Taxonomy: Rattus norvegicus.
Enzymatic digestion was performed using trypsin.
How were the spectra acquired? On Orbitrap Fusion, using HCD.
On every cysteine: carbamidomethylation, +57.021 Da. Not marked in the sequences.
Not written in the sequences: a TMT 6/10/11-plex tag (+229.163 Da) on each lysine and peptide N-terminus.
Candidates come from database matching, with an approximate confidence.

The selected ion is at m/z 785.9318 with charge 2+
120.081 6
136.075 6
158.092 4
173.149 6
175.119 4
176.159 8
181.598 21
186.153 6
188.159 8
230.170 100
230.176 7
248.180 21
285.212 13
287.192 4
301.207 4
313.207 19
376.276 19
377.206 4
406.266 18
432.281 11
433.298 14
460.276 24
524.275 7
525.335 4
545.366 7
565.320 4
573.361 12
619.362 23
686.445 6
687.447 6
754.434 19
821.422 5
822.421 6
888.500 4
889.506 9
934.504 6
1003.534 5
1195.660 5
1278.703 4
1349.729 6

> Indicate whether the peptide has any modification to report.
Yes. What should be reported: oxidation on M1.

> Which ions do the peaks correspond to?
mz,ion
376.276,y1
433.298,y2
619.362,y4
821.422,y6
934.504,y7
377.206,b1
524.275,b2
460.276,b2-CH4SO
573.361,b3-CH4SO
686.445,b4-CH4SO
888.500,b6-CH4SO
120.081,imm F
230.170,cleaved tag

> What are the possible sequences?
- M(+15.99)FILSDGEGK 0.99